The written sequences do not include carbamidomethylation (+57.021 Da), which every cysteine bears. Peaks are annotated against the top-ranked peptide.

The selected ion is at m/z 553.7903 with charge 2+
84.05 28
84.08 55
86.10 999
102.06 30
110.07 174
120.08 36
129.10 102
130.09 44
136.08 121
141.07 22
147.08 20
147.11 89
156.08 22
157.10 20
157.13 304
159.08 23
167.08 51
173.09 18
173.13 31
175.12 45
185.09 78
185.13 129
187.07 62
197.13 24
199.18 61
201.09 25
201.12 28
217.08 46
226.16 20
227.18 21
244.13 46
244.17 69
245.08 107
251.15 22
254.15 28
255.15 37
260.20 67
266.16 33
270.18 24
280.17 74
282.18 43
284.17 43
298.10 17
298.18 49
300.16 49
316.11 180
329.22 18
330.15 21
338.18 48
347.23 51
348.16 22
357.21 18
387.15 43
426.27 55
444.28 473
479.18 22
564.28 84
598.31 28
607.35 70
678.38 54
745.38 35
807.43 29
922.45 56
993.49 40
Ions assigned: {"147.11": "y1 +K", "260.20": "y2 +I", "347.23": "y3 +S", "444.28": "y4 +P", "607.35": "y5 +Y", "678.38": "y6 +A", "807.43": "y7 +E", "922.45": "y8 +D", "993.49": "y9 +A", "185.13": "b2 +IA", "300.16": "b3 +D", "129.10": "y1-18", "130.09": "y1-17", "329.22": "y3-18", "426.27": "y4-18", "157.13": "a2", "157.10": "internal PS-28", "159.08": "internal AD-28", "167.08": "internal PS-18", "173.09": "internal EA-28", "173.13": "internal SI-28", "185.09": "internal PS", "187.07": "internal AD", "201.09": "internal EA", "201.12": "internal SI", "217.08": "internal DE-28", "245.08": "internal DE", "280.17": "internal PSI-18", "298.10": "internal ADE-18", "298.18": "internal PSI", "316.11": "internal ADE", "330.15": "internal YPS-18", "348.16": "internal YPS", "387.15": "internal ADEA", "479.18": "internal DEAY", "84.05": "immonium E-18", "84.08": "immonium K-17", "86.10": "immonium L/I", "102.06": "immonium E", "136.08": "immonium Y"}
Likeliest peptide: IADEAYPSIK
Estimated probability: 99%
Backbone bonds with an ion: 9 of 9
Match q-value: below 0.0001
Neutral mass: 1105.566 Da
Residues whose order the peaks leave open: none

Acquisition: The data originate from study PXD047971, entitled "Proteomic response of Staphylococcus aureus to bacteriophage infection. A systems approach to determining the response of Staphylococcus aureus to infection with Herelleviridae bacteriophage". The sample analysed here came from Staphylococcus aureus. Experimental condition: strain: SA191REV (sequence type 239); material: cells; medium: LB. The enzyme used for digestion was trypsin. The mass spectrometer was Q Exactive HF.